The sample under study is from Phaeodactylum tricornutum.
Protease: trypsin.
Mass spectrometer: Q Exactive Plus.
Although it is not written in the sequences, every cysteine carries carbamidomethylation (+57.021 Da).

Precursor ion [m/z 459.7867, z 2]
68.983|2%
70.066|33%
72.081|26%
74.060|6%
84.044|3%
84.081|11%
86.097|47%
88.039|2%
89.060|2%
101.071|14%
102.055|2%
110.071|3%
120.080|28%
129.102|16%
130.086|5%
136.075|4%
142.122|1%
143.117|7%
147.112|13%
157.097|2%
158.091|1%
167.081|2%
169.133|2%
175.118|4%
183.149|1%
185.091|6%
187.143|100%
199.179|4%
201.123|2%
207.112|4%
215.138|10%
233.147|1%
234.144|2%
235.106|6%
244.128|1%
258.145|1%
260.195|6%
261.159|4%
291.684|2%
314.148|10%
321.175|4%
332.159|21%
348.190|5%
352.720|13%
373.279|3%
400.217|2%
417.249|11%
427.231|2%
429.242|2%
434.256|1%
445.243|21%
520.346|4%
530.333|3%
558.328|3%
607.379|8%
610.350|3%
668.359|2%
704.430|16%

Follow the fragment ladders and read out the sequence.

In neutral form, the 2+ precursor at m/z 459.7867 has a mass of 917.559 Da.

For the y series, read from the C-terminus and start from water plus a proton (19.018):
y1 147.112: +128.094 = K
y2 260.195: +113.083 = L/I
y3 373.279: +113.084 = L/I
y4 520.346: +147.067 = F
y5 607.379: +87.033 = S
y6 704.430: +97.051 = P
Subtracting the last y ion from MH+: 214.14 = a gap that could be L/I + T

So far the sequence reads <214.14>PSFLLK, with masses in place of the unread parts. Each L may be isoleucine.

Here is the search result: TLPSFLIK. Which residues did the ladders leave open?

214.14: TL, 214.132 by calculation
Its calculated mass is 917.559 Da, and the precursor gives 917.559.

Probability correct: 0.99
Labelled peaks: 147.112 y1; 260.195 y2; 373.279 y3; 520.346 y4; 607.379 y5; 704.430 y6; 352.720 y6^2+; 215.138 b2; 129.102 y1-H2O; 130.086 y1-NH3; 74.060 a1; 187.143 a2; 167.081 internal PS-H2O; 185.091 internal PS; 207.112 internal SF-CO; 235.106 internal SF; 261.159 internal FL; 314.148 internal PSF-H2O; 332.159 internal PSF; 348.190 internal SFL; 445.243 internal LPSF; 558.328 internal PSFLI; 70.066 imm. P; 84.081 imm. K-NH3; 86.097 imm. L/I; 120.080 imm. F
Looks chimeric with: GVKDPLVSFLSSK/3 at m/z 459.60, with 157.097 b2; 234.144 y2; 321.175 y3; 400.217 b4; 434.256 y4; 610.350 b6; 668.359 y6